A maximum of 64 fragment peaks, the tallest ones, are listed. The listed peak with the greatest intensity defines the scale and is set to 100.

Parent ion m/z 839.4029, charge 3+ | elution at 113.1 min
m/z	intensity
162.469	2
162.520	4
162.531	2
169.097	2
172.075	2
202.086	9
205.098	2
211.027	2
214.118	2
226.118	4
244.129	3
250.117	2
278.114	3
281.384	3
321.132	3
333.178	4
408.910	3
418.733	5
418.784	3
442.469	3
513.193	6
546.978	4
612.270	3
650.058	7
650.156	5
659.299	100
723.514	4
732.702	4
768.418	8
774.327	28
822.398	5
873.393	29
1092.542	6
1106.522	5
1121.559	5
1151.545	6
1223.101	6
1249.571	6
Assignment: DKITGQSLGYGFVNYVDPNDADK - 0.90
Mods: none
Molecular formula: C111H166N28O39
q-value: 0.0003
Marked peaks: 205.10: GF internal; 214.12: VN internal; 226.12: b2-18; 244.13: b2; 250.12: NY-28 internal; 278.11: NY internal; 333.18: y3; 513.19: PNDAD internal; 659.30: y6; 774.33: y7; 822.40: b15^2; 873.39: y8; 1249.57: y11

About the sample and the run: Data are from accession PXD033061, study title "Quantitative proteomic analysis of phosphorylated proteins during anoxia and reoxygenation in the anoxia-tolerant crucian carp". The sample originates from Carassius carassius. enzyme=trypsin. Data acquired on Q Exactive.